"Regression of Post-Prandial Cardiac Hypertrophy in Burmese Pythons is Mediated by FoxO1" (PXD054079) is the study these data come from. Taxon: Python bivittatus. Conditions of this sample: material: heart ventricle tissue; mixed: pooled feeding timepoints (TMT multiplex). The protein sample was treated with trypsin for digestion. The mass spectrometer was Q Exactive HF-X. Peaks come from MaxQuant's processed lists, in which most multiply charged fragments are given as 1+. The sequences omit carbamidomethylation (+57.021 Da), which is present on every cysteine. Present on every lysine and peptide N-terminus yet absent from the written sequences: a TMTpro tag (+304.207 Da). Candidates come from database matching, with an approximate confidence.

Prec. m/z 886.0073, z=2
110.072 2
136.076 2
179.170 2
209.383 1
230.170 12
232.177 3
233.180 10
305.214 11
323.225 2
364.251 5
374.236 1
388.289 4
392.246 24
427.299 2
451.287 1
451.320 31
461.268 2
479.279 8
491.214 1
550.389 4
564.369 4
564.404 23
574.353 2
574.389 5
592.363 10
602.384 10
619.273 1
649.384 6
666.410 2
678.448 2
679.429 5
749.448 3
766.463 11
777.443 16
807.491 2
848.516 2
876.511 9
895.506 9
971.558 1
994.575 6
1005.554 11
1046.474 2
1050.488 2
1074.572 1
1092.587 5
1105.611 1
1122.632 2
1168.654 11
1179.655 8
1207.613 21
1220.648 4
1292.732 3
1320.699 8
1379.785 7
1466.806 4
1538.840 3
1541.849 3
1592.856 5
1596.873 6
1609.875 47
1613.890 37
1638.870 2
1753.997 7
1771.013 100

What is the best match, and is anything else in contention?
SSLGQVESDIK, 99%

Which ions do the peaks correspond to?
305.21 is cleaved tag | 364.25 is a1+ | 392.25 is b1+ | 451.29 is a2+ | 451.32 is y1+ | 461.27 is b2-H2O+ | 479.28 is b2+ | 564.37 is a3+ | 564.40 is y2+ | 574.35 is b3-H2O+ | 592.36 is b3+ | 649.38 is b4+ | 679.43 is y3+ | 749.45 is a5+ | 766.46 is y4+ | 777.44 is b5+ | 848.52 is a6+ | 876.51 is b6+ | 895.51 is y5+ | 994.58 is y6+ | 1005.55 is b7+ | 1074.57 is b8-H2O+ | 1092.59 is b8+ | 1105.61 is y7-NH3+ | 1122.63 is y7+ | 1179.66 is y8+ | 1207.61 is b9+ | 1292.73 is y9+ | 1320.70 is b10+ | 1771.01 is precursor+